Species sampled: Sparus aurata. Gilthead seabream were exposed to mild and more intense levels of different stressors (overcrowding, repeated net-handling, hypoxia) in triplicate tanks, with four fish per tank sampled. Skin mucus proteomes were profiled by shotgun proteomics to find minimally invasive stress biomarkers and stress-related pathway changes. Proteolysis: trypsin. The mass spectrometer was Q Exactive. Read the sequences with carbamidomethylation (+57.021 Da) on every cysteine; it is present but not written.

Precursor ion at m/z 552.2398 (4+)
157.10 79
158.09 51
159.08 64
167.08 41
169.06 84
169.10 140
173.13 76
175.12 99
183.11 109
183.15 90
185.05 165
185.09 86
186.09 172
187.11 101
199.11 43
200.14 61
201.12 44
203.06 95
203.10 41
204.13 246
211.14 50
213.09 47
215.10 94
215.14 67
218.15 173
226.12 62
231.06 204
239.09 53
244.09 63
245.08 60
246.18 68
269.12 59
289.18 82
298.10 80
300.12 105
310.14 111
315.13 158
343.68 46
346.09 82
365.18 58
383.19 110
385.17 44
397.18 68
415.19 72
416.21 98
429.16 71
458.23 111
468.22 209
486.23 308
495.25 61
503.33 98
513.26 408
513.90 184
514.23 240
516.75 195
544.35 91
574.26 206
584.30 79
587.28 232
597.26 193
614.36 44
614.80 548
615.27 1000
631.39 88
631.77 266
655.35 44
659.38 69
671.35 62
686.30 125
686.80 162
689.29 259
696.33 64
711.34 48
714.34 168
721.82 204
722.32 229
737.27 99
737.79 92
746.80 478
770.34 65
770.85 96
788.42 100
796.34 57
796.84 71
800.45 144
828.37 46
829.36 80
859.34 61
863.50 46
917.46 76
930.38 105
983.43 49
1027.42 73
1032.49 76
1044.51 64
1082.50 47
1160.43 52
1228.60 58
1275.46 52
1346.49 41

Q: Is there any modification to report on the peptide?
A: No.

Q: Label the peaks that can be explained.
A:
y2 218.15
y3 289.18
y5 544.35
y6 659.38
y7 788.42
y8 917.46
y9 1032.49
y9^2 516.75
y10^2 574.26
y11^2 631.77
y12^2 689.29
y13^2 746.80
y14^2 796.34
b3 415.19
b4 486.23
b5 615.27
b6 714.34
b7 829.36
y2-H2O 200.14
y2-NH3 201.12
y13-H2O^2 737.79
b2-NH3 269.12
b3-H2O 397.18
b4-H2O 468.22
b5-H2O 597.26
b6-H2O 696.33
a4 458.23
a5 587.28
int(DDD) 346.09
y14^2 iso1 796.84

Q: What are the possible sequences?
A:
- EREAEVDDDDDEEDRVAAK (firm)
Probable co-eluting peptide: LPAGGADKDDEAPPDGK (3+), giving y2 204.13, b2 211.14, y4 416.21, y5 513.26, y6 584.30, y8 828.37